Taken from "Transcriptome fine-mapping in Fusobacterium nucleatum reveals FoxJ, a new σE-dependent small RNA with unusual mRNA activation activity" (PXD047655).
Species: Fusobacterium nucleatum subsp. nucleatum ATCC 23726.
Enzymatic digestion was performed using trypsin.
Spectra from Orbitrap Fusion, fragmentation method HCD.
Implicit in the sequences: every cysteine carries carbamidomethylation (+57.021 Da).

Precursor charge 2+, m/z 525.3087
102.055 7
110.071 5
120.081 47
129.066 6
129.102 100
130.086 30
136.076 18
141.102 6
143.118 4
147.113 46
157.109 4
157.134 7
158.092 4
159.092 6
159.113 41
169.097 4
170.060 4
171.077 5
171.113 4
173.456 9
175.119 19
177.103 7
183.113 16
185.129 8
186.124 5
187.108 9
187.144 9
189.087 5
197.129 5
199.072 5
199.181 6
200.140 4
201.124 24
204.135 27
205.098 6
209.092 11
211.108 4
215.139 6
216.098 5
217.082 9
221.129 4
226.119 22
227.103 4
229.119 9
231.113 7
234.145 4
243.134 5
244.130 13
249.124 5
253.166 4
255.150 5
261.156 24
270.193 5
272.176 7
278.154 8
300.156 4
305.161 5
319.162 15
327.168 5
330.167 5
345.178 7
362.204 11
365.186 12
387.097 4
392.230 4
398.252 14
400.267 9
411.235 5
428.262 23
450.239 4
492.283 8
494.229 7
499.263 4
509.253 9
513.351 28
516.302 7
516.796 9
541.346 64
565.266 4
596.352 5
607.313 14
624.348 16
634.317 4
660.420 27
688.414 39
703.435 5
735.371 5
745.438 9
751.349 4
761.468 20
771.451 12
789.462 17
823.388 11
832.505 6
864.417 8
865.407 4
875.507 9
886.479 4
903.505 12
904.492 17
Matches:
  RASLIFTNK (very high, 99%)
Modified residues: none; Molecular formula: C47H80N14O13; Theoretical neutral mass: 1048.6029 Da; Precursor error: -0.1 ppm; Matched intensity: 47%; Backbone bonds with an ion: 5 of 8; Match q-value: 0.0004; Measured neutral mass: 1048.603 Da
Identified fragments: 120.081 imm F | 129.102 y1-H2O+ | 130.086 y1-NH3+ | 147.113 y1+ | 244.130 y2-NH3+ | 261.156 y2+ | 345.178 y3-NH3+ | 362.204 y3+ | 400.267 a4+ | 411.235 b4-NH3+ | 428.262 b4+ | 513.351 a5+ | 516.302 precursor-H2O++ | 516.796 precursor-NH3++ | 541.346 b5+ | 660.420 a6+ | 688.414 b6+ | 761.468 a7+ | 771.451 b7-H2O+ | 789.462 b7+ | 875.507 y8-H2O+ | 886.479 b8-NH3+ | 903.505 b8+
Probably mixed in: EVSELESMK (2+, m/z 526.25): 229.119 b2+ | 278.154 y2+ | 365.186 y3+ | 494.229 y4+ | 607.313 y5+ | 823.388 y7+